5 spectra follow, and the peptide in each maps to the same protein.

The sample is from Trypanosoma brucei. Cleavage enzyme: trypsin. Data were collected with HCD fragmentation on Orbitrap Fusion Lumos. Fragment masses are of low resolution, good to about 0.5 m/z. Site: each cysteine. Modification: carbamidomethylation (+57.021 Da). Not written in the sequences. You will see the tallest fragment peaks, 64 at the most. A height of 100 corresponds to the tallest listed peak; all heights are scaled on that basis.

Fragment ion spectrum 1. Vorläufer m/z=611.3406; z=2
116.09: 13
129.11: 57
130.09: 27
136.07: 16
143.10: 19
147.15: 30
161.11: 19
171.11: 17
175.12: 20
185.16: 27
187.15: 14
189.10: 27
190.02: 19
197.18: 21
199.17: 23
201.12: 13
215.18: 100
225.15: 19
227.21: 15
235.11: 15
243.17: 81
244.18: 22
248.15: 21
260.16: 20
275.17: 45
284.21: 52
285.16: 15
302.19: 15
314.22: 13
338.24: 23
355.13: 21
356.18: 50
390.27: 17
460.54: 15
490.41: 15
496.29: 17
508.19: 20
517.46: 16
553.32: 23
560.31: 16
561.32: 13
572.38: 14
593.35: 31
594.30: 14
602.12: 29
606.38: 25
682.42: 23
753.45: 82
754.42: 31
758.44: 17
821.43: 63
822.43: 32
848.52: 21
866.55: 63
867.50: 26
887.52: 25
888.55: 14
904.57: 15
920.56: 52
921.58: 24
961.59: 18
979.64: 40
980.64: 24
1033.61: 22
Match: ELLLAEYDKK [very strong, 99%]
Identified fragments:
129.11  y1-H2O
136.07  immonium Y
147.15  y1
215.18  a2
225.15  b2-H2O
243.17  b2
275.17  y2
338.24  b3-H2O
356.18  b3
390.27  y3
490.41  y8^2
553.32  y4
682.42  y5
753.45  y6
754.42  y6 13C
848.52  y7-H2O
866.55  y7
867.50  y7 13C
961.59  y8-H2O
979.64  y8
980.64  y8 13C

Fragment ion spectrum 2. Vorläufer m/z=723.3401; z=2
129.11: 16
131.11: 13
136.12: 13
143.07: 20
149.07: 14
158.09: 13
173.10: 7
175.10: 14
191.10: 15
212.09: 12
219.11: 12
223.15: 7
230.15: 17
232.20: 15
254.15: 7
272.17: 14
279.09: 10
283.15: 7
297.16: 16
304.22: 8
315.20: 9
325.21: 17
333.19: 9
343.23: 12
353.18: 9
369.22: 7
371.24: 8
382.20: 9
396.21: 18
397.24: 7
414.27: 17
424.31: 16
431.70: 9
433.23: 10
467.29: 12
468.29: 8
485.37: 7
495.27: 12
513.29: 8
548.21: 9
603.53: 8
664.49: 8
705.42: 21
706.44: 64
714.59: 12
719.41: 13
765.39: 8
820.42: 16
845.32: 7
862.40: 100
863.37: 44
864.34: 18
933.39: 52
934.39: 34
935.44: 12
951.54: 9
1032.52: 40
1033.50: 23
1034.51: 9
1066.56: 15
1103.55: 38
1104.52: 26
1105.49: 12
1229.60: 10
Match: AASIAVAPGCDEER [very strong, 99%]
Identified fragments:
143.07  b2
158.09  y1-NH3
175.10  y1
212.09  b3-H2O
230.15  b3
304.22  y2
315.20  a4
325.21  b4-H2O
343.23  b4
396.21  b5-H2O
414.27  b5
431.70  y7^2
433.23  y3
467.29  y8^2
485.37  a6
495.27  b6-H2O
513.29  b6
548.21  y4
714.59  precursor-H2O^2
765.39  y6
845.32  y7-NH3
862.40  y7
863.37  y7 13C
933.39  y8
934.39  y8 13C
1032.52  y9
1033.50  y9 13C
1103.55  y10
1104.52  y10 13C

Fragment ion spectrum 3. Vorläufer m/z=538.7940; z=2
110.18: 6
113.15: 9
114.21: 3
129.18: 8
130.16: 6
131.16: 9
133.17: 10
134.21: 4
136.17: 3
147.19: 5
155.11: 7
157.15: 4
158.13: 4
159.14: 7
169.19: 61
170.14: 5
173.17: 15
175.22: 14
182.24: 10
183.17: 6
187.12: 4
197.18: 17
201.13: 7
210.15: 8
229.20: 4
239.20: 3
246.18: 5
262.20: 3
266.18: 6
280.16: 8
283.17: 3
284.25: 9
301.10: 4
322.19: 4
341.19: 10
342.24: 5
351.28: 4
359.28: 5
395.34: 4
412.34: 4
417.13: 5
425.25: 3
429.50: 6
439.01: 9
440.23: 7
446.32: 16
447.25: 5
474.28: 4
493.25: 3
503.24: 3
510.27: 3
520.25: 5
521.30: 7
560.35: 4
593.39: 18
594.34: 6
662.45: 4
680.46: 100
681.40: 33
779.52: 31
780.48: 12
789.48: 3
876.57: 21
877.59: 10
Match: EAPVSFSLAR [very strong, 99%]
Identified fragments:
157.15  y1-H2O
158.13  y1-NH3
173.17  a2
175.22  y1
201.13  b2
229.20  y2-NH3
246.18  y2
280.16  b3-H2O
359.28  y3
439.01  y8^2
446.32  y4
447.25  y4 13C
593.39  y5
594.34  y5 13C
662.45  y6-H2O
680.46  y6
681.40  y6 13C
779.52  y7
780.48  y7 13C
876.57  y8
877.59  y8 13C

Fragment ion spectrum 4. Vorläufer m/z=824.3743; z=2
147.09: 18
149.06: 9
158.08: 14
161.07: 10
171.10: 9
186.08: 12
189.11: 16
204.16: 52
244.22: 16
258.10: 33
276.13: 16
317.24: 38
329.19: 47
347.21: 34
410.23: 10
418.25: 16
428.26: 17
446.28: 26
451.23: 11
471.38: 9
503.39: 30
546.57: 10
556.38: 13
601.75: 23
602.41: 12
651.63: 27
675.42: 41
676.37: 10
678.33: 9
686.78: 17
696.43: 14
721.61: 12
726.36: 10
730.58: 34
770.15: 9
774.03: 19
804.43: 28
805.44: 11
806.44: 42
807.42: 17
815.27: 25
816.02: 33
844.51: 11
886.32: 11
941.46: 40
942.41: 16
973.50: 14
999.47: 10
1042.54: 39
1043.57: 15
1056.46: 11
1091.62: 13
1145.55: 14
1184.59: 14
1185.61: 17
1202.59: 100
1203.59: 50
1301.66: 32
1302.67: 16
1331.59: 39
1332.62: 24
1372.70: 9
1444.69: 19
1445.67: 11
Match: TSSAVCTHEGDGELGK [very strong, 99%]
Identified fragments:
147.09  y1
161.07  a2
171.10  b2-H2O
186.08  y2-H2O
189.11  b2
204.16  y2
258.10  b3-H2O
276.13  b3
317.24  y3
329.19  b4-H2O
347.21  b4
418.25  a5
428.26  b5-H2O or y4-H2O
446.28  y4 or b5
471.38  y9^2
503.39  y5
601.75  y11^2 or b12^2
651.63  y12^2
675.42  y7
676.37  y7 13C
686.78  y13^2
730.58  y14^2
774.03  y15^2
804.43  y8
805.44  y8 13C
815.27  precursor-H2O^2
844.51  b8
941.46  y9
942.41  y9 13C
973.50  b9
1042.54  y10
1043.57  y10 13C
1145.55  b11
1184.59  y11-H2O or b12-H2O
1202.59  y11
1203.59  y11 13C
1301.66  y12
1302.67  y12 13C
1331.59  b13
1332.62  b13 13C
1372.70  y13
1444.69  b14
1445.67  b14 13C

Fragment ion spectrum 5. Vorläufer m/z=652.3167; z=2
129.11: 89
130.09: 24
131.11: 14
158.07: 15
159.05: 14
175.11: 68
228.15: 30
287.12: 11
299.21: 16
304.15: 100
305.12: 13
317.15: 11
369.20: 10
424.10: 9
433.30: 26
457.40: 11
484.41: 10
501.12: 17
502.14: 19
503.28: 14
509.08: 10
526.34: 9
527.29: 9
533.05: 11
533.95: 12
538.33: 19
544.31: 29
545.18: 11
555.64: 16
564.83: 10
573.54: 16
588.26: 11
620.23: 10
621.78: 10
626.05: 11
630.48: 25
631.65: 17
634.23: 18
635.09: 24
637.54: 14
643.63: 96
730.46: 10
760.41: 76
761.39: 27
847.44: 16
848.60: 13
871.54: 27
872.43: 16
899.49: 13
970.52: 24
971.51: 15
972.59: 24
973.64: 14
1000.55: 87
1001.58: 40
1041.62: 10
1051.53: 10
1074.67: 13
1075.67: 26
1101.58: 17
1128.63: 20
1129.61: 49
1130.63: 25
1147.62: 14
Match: ASSAARPTEEER [very strong, 99%]
Identified fragments:
175.11  y1
228.15  b3-H2O
299.21  b4-H2O
304.15  y2
317.15  b4
433.30  y3
526.34  b6-H2O
544.31  b6
545.18  b6 13C
573.54  y10^2
643.63  precursor-H2O^2
760.41  y6
761.39  y6 13C
871.54  b9
872.43  b9 13C
899.49  y7-NH3
970.52  y8-NH3
971.51  y8-NH3 13C
1000.55  b10
1001.58  b10 13C
1101.58  a11
1128.63  y10-NH3
1129.61  b11
1130.63  b11 13C

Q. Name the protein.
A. Uncharacterized protein (Tb08.5H5.720, Q57UI2).